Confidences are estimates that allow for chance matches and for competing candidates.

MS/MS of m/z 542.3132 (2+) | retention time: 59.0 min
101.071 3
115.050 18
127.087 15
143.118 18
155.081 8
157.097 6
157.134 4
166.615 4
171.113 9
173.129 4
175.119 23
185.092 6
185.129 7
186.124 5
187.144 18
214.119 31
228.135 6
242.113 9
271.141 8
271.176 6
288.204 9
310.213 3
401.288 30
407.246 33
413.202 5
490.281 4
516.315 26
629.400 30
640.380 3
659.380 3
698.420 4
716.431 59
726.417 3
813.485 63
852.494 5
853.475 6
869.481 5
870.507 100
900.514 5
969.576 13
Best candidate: [Carbamyl]-AVGPSLDLLR
Assignment confidence: 99%
Modified residues: carbamylation on the N-terminus | Molecular formula: C47H82N14O15 | Theoretical neutral mass: 1082.6084 Da | Precursor error: +3.2 ppm | Intensity explained: 84% | Backbone bonds with an ion: 9 of 9 | Protein's organism: Homo sapiens | Neutral mass: 1082.612 Da
Annotated peaks:
115.050 → b1
127.087 → internal GP-CO
155.081 → internal GP
157.097 → internal VG
175.119 → y1
185.092 → internal PS
186.124 → a2
214.119 → b2
242.113 → internal GPS
271.141 → b3
271.176 → y2-NH3
288.204 → y2
401.288 → y3
407.246 → y7++
413.202 → internal PSLD
516.315 → y4
629.400 → y5
698.420 → y6-H2O
716.431 → y6
813.485 → y7
852.494 → y8-H2O
853.475 → y8-NH3
870.507 → y8
969.576 → y9

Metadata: The specimen is from Homo sapiens. Recorded for this sample: clinical group: histologically normal; time: adult; material: kidney; extract: basic reversed-phase peptide fractionation; method: basic reversed-phase fractionation, LTQ Orbitrap Velos; fraction: 16. Proteins were proteolysed with trypsin. Spectra were acquired by HCD fragmentation.